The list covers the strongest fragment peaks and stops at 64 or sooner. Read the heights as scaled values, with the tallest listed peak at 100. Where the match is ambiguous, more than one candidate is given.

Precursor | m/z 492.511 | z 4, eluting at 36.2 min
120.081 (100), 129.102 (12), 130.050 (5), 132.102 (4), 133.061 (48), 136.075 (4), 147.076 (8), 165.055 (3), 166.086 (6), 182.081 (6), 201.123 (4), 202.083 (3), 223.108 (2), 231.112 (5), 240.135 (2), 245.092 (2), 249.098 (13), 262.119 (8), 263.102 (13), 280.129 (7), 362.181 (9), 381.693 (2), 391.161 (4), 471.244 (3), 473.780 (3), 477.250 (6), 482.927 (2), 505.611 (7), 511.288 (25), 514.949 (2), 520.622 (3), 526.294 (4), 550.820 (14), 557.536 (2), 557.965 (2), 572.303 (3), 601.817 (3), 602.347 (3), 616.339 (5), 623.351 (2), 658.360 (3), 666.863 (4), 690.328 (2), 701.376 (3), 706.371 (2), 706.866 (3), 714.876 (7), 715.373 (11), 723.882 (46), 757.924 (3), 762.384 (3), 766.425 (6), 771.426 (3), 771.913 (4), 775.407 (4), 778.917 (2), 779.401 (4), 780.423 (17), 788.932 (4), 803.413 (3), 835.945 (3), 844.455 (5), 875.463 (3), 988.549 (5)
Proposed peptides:
#1 FNEKKDILKESNIQFN | 99%
Chemical formula: C88H139N23O28 | Monoisotopic mass: 1966.0160 Da | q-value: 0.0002 | Order not fixed by the main ion series: F1-N2, K4-D6, K9-E10
Fragment assignments: 120.08 F immonium, 133.06 y1, 723.88 b12++, 780.42 b13++, 263.10 y2-NH3, 715.37 b12-NH3++, 262.12 b2, 280.13 y2, 714.88 b12-H2O++, 988.55 b8, 844.46 b14++, 391.16 b3, 788.93 y13++, 666.86 b11++, 526.29 y13+++, 771.91 b13-NH3++, 875.46 b7, 762.38 b6, 835.95 b14-NH3++, 771.43 b13-H2O++, 202.08 internal SN, 520.62 b13+++, 245.09 b2-NH3, 381.69 b6++, 482.93 b12+++, 623.35 b10++

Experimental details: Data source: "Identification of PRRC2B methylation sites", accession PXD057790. Taxonomy: Homo sapiens. The sample: strain: HEK 293T; extract: chymotrypsin digest. Cleaved with chymotrypsin. Spectra were recorded on Q Exactive using HCD fragmentation.